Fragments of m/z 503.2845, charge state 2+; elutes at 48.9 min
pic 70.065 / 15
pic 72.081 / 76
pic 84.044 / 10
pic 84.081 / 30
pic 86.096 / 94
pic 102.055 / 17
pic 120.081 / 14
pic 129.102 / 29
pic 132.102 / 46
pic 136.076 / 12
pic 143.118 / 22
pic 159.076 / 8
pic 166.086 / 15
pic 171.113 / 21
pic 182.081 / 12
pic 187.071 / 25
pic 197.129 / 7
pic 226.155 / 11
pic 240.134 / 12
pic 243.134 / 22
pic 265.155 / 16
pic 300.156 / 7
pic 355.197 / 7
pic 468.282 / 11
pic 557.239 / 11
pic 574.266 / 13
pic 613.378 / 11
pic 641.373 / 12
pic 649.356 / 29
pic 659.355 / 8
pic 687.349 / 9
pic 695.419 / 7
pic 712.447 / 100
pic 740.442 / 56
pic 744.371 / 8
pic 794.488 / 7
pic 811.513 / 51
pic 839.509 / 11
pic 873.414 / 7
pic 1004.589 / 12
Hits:
  VASVPKELY 0.90
Mods: none
Calculated monoisotopic mass: 1004.5542 Da
Mass error: +0.2 ppm
Bond coverage: 3 of 8
Taxon: Homo sapiens
Peak annotations:
- 70.07: immonium P
- 72.08: immonium V
- 84.04: immonium E-H2O
- 84.08: immonium K-NH3
- 86.10: immonium L/I
- 102.06: immonium E
- 136.08: immonium Y
- 143.12: a2
- 171.11: b2
- 182.08: y1
- 240.13: b3-H2O
- 355.20: int. PKE
- 468.28: int. PKEL
- 649.36: y5
Probably co-isolated: KAMENIGEL (2+), giving y1 132.10, b5 574.27, b6 687.35, b7 744.37, b8 873.41

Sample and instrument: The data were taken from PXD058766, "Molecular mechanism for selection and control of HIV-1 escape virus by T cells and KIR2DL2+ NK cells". Organisms in this study: Homo sapiens and Human immunodeficiency virus 1. Sample details: strain: CD4.221-C*12:02; material: B lymphoblastoid cells; treatment: HIV-1 NL4-3 PolV472A infection; genotype: virus Pol V472A mutant; time: 3 days post infection; extract: HLA class I peptides (W6/32 immunoprecipitation); fraction: even fraction pool. Enzyme: none (no digestion step). The mass spectrometer was Q Exactive HF.